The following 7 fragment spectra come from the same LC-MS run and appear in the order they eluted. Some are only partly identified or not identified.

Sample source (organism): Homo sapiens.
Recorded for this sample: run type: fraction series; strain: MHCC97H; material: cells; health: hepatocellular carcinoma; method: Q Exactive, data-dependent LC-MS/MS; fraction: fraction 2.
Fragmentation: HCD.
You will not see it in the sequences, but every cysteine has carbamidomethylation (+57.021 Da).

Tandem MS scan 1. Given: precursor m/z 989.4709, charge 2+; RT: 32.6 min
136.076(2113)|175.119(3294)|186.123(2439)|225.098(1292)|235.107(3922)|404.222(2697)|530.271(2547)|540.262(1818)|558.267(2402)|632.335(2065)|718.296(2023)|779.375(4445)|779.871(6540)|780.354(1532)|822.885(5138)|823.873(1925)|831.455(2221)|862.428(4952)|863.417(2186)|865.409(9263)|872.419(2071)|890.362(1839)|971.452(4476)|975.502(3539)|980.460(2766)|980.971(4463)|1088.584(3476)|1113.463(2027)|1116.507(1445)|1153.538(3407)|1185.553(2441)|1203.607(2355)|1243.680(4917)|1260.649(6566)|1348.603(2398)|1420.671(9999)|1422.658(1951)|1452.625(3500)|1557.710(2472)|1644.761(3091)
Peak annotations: y1 = 175.119, y3 = 404.222, y5 = 632.335, y7 = 862.428, y8 = 975.502, y9 = 1088.584, y10 = 1203.607, y11 = 1260.649, y12 = 1420.671, y13 = 1557.710, y13^2 = 779.375, y14 = 1644.761, y14^2 = 822.885, y15^2 = 872.419, b2 = 235.107, b5 = 558.267, b6 = 718.296, b8 = 890.362, b10 = 1116.507, y15-H2O^2 = 863.417, b5-H2O = 540.262, a5 = 530.271, parent-H2O^2 = 980.460, parent-NH3^2 = 980.971, int(SH) = 225.098, y13^2 isotope = 779.871
Peptide matches:
1. SFVSHCGDLLTEEVTQR (99%)

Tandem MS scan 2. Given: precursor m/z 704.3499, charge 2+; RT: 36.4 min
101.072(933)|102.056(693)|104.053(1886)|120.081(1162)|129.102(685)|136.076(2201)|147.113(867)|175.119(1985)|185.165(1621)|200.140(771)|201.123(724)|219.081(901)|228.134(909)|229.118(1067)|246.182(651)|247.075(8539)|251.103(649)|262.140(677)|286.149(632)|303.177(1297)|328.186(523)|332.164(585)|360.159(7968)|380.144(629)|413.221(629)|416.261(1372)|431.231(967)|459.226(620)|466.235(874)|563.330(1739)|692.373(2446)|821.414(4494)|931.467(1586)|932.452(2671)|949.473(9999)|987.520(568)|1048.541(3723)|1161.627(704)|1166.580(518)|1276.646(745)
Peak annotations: y1 = 175.119, y2 = 303.177, y3 = 416.261, y4 = 563.330, y5 = 692.373, y6 = 821.414, y7 = 949.473, y8 = 1048.541, y9 = 1161.627, y10 = 1276.646, b2 = 247.075, b3 = 360.159, b4 = 459.226, y2-NH3 = 286.149, y7-H2O = 931.467, y7-NH3 = 932.452, y7-H2O^2 = 466.235, a2 = 219.081, a3 = 332.164, a4 = 431.231, int(VQ-CO) = 200.140, int(DL-CO) = 201.123, int(VQ) = 228.134, int(DL) = 229.118, int(DLV) = 328.186, imm. Q = 101.072, imm. E = 102.056, imm. M = 104.053, imm. F = 120.081
Peptide matches:
1. MDLVQEEFLQR (99%)

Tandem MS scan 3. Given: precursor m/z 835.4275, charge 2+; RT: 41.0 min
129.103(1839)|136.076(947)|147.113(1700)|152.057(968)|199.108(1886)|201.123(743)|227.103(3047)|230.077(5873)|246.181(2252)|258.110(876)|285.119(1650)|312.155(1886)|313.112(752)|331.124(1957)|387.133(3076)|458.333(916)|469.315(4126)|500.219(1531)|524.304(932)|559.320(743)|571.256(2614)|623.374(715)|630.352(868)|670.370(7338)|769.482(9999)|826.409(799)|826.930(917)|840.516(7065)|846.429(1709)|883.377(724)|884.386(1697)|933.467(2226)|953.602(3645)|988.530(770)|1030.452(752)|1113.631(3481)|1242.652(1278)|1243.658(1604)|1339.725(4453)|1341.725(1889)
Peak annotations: y1 = 147.113, y2 = 246.181, y4 = 458.333, y7 = 769.482, y8 = 840.516, y9 = 953.602, y10 = 1113.631, y12 = 1339.725, y12^2 = 670.370, b2 = 230.077, b3 = 331.124, y1-H2O = 129.103, b3-H2O = 313.112, int(TP) = 199.108, int(PE) = 227.103, int(PVD) = 312.155, int(PEC) = 387.133, int(PECL) = 500.219, int(PVDLV) = 524.304, int(PECLA) = 571.256, int(PVDLVV) = 623.374
Peptide matches:
1. NN[Deamidated]TPECLAPVDLVVK (55%)
2. N[Deamidated]NTPECLAPVDLVVK (45%)
The peaks do not settle the modification site.

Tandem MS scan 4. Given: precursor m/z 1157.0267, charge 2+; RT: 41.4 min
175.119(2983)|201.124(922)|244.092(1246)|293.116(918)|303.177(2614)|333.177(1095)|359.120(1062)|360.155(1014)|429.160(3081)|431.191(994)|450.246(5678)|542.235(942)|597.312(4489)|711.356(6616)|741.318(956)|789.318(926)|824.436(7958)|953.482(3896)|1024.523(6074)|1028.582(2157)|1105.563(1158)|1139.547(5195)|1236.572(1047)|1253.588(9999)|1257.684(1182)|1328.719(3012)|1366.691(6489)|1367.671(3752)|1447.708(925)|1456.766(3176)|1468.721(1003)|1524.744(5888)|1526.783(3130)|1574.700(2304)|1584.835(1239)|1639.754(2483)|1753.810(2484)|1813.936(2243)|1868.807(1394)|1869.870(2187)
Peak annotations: y1 = 175.119, y2 = 303.177, y3 = 450.246, y4 = 597.312, y5 = 711.356, y6 = 824.436, y7 = 953.482, y8 = 1024.523, y9 = 1139.547, y10 = 1253.588, y11 = 1366.691, y13 = 1524.744, y14 = 1639.754, y15 = 1753.810, b2 = 201.124, y10-NH3 = 1236.572, int(DQ) = 244.092, int(DQD) = 359.120
Peptide matches:
1. ISDQDNDGTLNDAELNFFQR with an M+1 precursor (90%)

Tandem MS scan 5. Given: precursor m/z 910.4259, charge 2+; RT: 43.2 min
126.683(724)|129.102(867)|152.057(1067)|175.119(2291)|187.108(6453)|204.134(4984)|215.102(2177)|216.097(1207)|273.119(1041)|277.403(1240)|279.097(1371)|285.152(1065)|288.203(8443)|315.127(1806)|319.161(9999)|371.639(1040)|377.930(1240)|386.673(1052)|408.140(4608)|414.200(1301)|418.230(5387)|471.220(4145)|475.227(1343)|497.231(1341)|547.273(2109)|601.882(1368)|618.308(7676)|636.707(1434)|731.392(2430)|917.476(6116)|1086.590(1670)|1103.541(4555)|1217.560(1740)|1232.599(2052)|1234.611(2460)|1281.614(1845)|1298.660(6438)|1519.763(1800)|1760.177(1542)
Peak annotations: y2 = 204.134, y3 = 319.161, y4 = 418.230, y5 = 547.273, y6 = 618.308, y7 = 731.392, y8 = 917.476, y10 = 1232.599, b2 = 215.102, y1-H2O = 129.102, a2 = 187.108, int(NT) = 216.097, int(TGN) = 273.119
Peptide matches:
1. DVTGNTEWWLAEVN[Deamidated]GK (99%)

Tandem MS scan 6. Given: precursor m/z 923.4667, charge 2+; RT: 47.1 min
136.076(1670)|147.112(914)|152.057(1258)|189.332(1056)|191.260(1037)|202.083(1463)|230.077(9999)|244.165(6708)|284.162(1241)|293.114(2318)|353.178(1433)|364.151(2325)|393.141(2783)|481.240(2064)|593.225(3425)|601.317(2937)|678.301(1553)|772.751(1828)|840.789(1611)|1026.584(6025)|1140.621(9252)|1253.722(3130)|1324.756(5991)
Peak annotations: y1 = 147.112, y2 = 244.165, y5 = 601.317, y9 = 1026.584, y10 = 1140.621, y11 = 1253.722, y12 = 1324.756, b2 = 230.077, b3 = 393.141, b5 = 593.225, a2 = 202.083, int(YE) = 293.114, int(YEA) = 364.151, imm. Y = 136.076
Peptide matches:
1. NN[Deamidated]YEALNAQLLDELPK (50%)
2. N[Deamidated]NYEALNAQLLDELPK (45%)
The peaks do not settle the modification site.

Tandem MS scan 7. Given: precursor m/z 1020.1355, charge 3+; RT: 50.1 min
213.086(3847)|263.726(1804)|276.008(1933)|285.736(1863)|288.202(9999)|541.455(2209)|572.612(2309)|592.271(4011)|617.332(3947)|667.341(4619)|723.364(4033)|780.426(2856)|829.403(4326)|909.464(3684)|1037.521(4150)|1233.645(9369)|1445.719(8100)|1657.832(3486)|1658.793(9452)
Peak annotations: y2 = 288.202, y5 = 667.341, y6 = 780.426, y7 = 909.464, y8 = 1037.521, y10 = 1233.645, y10^2 = 617.332, y12 = 1445.719, y12^2 = 723.364, y14^2 = 829.403, b5 = 592.271, int(PD) = 213.086
Peptide matches:
1. SYNNIFTTSNEEPDPDPVQELTYDLR with an M+1 precursor (80%)
2. SYNNIFTTSN[Deamidated]EEPDPDPVQELTYDLR (10%)
A deamidated peptide is hard to tell from a heavier isotope of the unmodified one.